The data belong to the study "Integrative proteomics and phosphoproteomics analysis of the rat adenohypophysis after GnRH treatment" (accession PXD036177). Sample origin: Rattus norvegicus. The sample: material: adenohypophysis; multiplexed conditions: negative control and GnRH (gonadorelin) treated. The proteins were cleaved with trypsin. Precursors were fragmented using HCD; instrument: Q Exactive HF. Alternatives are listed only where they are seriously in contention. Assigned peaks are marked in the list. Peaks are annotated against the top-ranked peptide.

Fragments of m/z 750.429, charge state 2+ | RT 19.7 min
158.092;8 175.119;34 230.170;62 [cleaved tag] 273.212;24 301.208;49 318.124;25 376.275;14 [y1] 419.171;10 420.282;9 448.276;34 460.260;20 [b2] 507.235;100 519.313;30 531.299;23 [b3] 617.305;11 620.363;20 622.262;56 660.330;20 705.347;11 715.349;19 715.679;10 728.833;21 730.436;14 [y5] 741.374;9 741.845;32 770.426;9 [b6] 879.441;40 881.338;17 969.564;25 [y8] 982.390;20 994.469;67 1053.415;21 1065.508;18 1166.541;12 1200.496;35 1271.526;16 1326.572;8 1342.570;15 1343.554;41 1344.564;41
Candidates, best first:
1. (+229.16)-TEAPAAGPEAK(+229.16): high, 90%
Mods: a TMT 6/10/11-plex tag on the N-terminus and a TMT 6/10/11-plex tag on K11
Cleavages seen: 4 of 10
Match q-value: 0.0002
Protein: Brain acid soluble protein 1 (Basp1, Q05175)
Protein positions: 147-157
Taxon: Rattus norvegicus
Order not shown by the fragments: T1-E2, P4-A6, G7-A10